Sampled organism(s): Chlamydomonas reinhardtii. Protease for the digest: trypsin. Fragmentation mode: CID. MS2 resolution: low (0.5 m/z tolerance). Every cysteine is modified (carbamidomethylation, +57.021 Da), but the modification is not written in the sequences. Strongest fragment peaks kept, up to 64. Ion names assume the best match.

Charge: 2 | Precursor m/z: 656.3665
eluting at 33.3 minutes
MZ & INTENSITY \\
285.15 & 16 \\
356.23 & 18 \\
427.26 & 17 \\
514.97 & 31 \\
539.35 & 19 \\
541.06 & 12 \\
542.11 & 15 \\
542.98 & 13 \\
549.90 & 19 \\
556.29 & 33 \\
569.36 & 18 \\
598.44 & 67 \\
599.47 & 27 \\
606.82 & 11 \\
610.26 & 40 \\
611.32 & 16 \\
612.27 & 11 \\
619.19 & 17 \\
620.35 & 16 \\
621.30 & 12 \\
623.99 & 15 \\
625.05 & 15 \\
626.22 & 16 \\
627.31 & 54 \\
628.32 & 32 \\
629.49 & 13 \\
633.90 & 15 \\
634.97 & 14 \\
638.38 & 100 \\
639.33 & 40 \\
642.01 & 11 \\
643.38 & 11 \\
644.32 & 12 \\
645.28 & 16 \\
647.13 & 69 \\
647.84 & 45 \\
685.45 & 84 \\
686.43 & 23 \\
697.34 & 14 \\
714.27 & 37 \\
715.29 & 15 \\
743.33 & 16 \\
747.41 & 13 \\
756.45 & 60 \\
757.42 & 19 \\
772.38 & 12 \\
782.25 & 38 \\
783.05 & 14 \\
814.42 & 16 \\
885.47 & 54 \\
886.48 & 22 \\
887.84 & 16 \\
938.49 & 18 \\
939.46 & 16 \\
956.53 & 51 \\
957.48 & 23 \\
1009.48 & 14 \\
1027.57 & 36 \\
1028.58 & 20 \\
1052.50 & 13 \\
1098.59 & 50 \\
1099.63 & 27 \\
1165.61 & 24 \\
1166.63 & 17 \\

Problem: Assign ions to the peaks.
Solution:
b(3)	285.15
b(4)	356.23
b(5)	427.26
y(11)(2+)	549.90
b(6)	556.29
y(5)	598.44
b(7)-17	610.26
b(7)-17 iso1	611.32
b(7)	627.31
precursor-18(2+)	647.13
y(6)	685.45
y(6) iso1	686.43
b(8)-17	697.34
b(8)	714.27
b(8) iso1	715.29
y(7)	756.45
y(7) iso1	757.42
y(8)	885.47
y(8) iso1	886.48
y(9)-18	938.49
y(9)	956.53
y(9) iso1	957.48
y(10)	1027.57
y(10) iso1	1028.58
b(11)	1052.50
y(11)	1098.59
y(11) iso1	1099.63
b(12)	1165.61
b(12) iso1	1166.63

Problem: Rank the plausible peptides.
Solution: NVAAAEASPQLLK
Estimated probability: 99%

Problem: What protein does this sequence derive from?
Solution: SET domain-containing protein (CHLRE_06g283200v5, A0A2K3DPS8), residues 58 to 70.

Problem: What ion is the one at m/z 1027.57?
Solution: m/z 1027.57 corresponds to y(10), i.e. the last 10 residues (AAEASPQLLK), charge 1+.

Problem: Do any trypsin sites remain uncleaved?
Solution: No, none.

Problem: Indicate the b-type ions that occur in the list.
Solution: b3, b4, b5, b6, b7, b8, b11 and b12.